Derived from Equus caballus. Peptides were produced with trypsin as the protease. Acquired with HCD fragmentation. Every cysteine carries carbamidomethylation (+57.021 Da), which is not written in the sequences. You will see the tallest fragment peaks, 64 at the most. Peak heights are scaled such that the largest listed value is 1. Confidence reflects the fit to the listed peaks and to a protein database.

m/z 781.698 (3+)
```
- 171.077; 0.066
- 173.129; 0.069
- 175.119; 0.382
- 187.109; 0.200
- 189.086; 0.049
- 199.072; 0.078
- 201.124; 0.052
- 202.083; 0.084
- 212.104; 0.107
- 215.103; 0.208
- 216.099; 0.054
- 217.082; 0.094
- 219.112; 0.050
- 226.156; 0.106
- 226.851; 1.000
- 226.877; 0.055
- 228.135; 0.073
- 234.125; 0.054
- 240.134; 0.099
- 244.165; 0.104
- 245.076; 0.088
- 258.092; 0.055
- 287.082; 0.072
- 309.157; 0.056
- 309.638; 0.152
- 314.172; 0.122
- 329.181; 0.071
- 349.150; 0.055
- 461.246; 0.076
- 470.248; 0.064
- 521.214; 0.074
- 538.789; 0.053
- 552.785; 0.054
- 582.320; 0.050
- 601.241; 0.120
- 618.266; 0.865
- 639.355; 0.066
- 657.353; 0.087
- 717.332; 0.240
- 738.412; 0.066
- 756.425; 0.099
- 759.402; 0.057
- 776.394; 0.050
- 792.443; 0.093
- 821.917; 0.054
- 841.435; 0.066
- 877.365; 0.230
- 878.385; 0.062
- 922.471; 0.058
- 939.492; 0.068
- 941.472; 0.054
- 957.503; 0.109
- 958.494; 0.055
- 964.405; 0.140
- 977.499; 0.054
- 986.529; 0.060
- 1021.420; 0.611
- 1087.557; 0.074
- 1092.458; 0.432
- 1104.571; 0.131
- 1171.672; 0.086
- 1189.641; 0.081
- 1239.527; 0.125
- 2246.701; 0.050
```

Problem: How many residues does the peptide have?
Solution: It has 21 residues.

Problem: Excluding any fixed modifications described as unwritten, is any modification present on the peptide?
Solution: No.

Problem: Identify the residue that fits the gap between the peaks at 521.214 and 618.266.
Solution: With a residue mass of 97.053, proline (P) matches the gap of 97.052.

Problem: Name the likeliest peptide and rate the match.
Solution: ESLQKAVSNFFAGSCVPCADR
Estimated probability: 0.99

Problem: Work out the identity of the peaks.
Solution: 173.129 [internal SL-CO], 175.119 [y1], 187.109 [internal VS], 189.086 [a2], 199.072 [b2-H2O], 201.124 [internal SL], 202.083 [internal SN], 216.099 [internal AGS], 217.082 [b2], 219.112 [internal FA], 258.092 [internal PC], 309.638 [y5++], 329.181 [b6++], 349.150 [internal SNF], 470.248 [b9-H2O++], 521.214 [y4], 552.785 [b10++], 601.241 [y5-NH3], 618.266 [y5], 657.353 [b6], 717.332 [y6], 738.412 [b7-H2O], 756.425 [b7], 877.365 [y7], 939.492 [b9-H2O], 957.503 [b9], 964.405 [y8], 1021.420 [y9], 1092.458 [y10], 1104.571 [b10], 1239.527 [y11]

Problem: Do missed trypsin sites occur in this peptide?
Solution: Cleavage did not occur after K5; the total is 1.

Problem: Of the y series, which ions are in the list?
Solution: y1, y4, y5, y6, y7, y8, y9, y10 and y11.

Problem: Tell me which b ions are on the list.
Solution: b2, b6, b7, b9 and b10.